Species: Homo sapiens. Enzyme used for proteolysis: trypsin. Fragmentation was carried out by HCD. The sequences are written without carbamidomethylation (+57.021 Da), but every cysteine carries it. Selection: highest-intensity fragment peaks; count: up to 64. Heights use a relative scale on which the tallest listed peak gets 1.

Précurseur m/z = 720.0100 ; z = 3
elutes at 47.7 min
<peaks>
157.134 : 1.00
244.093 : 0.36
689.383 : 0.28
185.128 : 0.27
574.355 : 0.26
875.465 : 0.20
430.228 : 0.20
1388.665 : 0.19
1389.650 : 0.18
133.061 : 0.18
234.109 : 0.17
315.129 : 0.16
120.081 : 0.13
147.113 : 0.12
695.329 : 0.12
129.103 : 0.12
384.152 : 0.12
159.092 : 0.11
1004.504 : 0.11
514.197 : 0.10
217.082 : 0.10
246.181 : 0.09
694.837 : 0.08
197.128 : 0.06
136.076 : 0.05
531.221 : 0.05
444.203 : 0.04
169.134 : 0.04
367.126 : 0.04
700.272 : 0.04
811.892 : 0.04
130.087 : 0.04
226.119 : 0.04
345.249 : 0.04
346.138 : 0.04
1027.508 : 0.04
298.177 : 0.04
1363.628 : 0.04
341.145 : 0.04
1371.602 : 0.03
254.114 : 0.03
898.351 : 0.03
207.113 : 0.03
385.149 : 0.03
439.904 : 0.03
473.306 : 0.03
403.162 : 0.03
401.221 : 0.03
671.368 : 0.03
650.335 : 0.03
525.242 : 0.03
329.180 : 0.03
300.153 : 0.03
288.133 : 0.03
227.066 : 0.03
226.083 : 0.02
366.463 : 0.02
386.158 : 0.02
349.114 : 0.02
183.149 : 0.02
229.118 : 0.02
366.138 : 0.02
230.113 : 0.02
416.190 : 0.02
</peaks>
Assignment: AIDQASFTTSMEWDTQVVK selected as M+1, probability 0.90
Molecular formula: C94H145N23O33S
Explained intensity: 61%
Protein: Protein Mis18-beta (OIP5, O43482)
Location: 27-45
Protein's organism: Homo sapiens
Precursor neutral mass: 2157.008 Da (M+1 peak)
Explained peaks: y1 = 147.113; y2 = 246.181; y3 = 345.249; y4 = 473.306; y5 = 574.355; y6 = 689.383; y7 = 875.465; y8 = 1004.504; b2 = 185.128; b3 = 300.153; y1-H2O = 129.103; y1-NH3 = 130.087; y6-H2O = 671.368; a2 = 157.134; int DT = 217.082; int ID = 229.118; int TQ = 230.113; int DQ = 244.093; int DQA = 315.129; int TQV = 329.180; int WDT-H2O = 385.149; int WDT = 403.162; int WDTQ = 531.221; Imm-F = 120.081; Imm-W = 159.092